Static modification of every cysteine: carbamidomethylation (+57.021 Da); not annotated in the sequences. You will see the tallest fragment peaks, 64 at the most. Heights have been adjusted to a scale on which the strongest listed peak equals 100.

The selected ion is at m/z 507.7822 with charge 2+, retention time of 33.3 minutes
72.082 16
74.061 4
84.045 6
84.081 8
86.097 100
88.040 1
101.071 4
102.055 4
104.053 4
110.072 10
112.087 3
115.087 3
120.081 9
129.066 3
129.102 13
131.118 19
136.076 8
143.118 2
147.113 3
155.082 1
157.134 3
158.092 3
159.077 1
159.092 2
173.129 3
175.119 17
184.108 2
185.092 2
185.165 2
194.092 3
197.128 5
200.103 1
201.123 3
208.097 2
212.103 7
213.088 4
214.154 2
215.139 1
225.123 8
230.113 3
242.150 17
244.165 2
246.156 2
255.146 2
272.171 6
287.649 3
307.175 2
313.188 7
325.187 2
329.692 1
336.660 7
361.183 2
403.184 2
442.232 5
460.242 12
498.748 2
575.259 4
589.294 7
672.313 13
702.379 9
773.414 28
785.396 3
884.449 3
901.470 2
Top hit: LQALEGVER (confident, 99%)
Modified residues: none
Chemical formula: C43H75N13O15
Bond coverage: 5 of 8
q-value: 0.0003
From protein: Non-ribosomal peptide synthetase (MXAN_1291, Q1DCS5)
Neutral mass: 1013.550 Da
Annotated peaks: [(72.082, "imm. V"), (84.045, "imm. E-H2O"), (86.097, "imm. L/I"), (101.071, "imm. Q"), (102.055, "imm. E"), (112.087, "imm. R-NH3"), (158.092, "y1-NH3"), (175.119, "y1"), (200.103, "QA internal"), (214.154, "a2"), (225.123, "b2-NH3"), (242.150, "b2"), (313.188, "b3"), (442.232, "QALE internal"), (589.294, "y5"), (702.379, "y6"), (773.414, "y7"), (884.449, "y8-NH3"), (901.470, "y8")]

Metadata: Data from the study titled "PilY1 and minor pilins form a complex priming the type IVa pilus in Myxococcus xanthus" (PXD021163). The sample was prepared from Myxococcus xanthus DK 1622. Experimental condition: strain: DK1622 derivative. Proteins were subjected to digestion with trypsin. The instrument was Q Exactive.